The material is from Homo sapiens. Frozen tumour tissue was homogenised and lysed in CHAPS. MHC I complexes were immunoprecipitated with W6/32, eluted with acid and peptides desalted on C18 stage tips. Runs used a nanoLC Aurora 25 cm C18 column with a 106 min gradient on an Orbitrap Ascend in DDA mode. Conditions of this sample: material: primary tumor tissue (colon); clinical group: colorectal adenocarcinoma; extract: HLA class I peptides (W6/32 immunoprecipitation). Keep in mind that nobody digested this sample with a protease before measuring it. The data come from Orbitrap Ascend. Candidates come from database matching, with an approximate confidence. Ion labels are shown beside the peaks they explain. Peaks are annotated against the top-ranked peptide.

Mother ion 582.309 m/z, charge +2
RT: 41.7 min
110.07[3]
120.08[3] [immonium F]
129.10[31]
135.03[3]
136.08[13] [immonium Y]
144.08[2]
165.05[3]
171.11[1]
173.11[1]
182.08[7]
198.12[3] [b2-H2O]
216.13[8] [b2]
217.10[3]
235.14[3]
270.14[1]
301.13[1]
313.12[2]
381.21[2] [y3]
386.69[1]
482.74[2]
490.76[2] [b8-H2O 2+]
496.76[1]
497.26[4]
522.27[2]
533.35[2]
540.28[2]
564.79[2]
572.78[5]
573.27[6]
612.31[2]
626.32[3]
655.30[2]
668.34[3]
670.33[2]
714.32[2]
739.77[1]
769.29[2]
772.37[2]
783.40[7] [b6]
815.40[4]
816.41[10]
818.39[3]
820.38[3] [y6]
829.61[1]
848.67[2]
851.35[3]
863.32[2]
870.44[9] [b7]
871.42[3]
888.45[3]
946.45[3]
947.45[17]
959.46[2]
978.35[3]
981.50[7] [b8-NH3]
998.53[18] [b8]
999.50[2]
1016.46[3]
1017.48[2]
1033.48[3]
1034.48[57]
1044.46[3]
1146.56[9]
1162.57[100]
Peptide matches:
1) KSKYFESKF [95%]
Modified residues: none
Calculated mass: 1162.6023 Da
Matched intensity: 18%
Bond coverage: 5 of 8
Protein's organism: Homo sapiens
Precursor neutral mass: 1162.603 Da
Order taken from the database: K1-S2, Y4-E6
Apparently also in the isolation window: KSMFQRTTY [z=2] - 182.08 y1; 540.28 y4; 668.34 y5; 815.40 y6; 946.45 y7; 1033.48 y8